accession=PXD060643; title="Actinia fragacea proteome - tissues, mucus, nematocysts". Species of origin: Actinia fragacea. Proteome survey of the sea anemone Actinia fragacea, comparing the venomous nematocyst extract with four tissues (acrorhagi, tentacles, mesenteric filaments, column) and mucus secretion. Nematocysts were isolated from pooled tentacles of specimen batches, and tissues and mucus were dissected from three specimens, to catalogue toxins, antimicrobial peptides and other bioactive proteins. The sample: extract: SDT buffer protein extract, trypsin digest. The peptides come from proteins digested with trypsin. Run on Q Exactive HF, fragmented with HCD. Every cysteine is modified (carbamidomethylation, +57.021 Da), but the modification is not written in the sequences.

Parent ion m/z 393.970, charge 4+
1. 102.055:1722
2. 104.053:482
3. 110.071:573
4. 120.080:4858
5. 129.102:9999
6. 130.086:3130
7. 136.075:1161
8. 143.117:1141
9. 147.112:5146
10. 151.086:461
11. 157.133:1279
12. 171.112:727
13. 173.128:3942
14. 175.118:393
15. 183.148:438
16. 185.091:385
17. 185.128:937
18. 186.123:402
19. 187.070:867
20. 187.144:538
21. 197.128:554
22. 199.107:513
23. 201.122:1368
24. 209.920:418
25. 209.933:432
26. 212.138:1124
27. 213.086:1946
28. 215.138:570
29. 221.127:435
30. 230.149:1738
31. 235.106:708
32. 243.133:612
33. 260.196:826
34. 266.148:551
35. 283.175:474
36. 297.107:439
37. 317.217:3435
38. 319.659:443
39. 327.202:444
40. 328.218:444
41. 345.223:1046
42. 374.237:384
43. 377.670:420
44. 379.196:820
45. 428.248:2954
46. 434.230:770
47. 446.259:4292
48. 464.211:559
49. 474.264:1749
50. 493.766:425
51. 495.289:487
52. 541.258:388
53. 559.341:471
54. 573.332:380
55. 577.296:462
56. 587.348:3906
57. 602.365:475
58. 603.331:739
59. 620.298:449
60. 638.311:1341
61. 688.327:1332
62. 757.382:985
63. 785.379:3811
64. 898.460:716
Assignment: KTPPAKEDFLEGLK [confident]
Modified residues: none | Calculated mass: 1571.8559 Da | Explained intensity: 53% | Bond coverage: 9 of 13 | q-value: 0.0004 | Protein match: Myosin-2 essential light chain-like (LOC116306524, A0A6P8J4P7) | Stretches of unproven order: K1-T2, P4-A5, K6-D8
Peak assignments: y1 +K at 147.112, y2 +L at 260.196, y3 +G at 317.217, y4 +E at 446.259, y5 +L at 559.341, b2 +KT at 230.149, b3 +P at 327.202, b5 +PA at 495.289, b8²⁺ +KED at 434.230, y1-H2O at 129.102, y1-NH3 at 130.086, y4-H2O at 428.248, b2-H2O at 212.138, internal-PPA at 266.148, internal-PAKED at 541.258, internal-PPAKED at 638.311, internal-PAKEDF at 688.327, immonium E at 102.055, immonium F at 120.080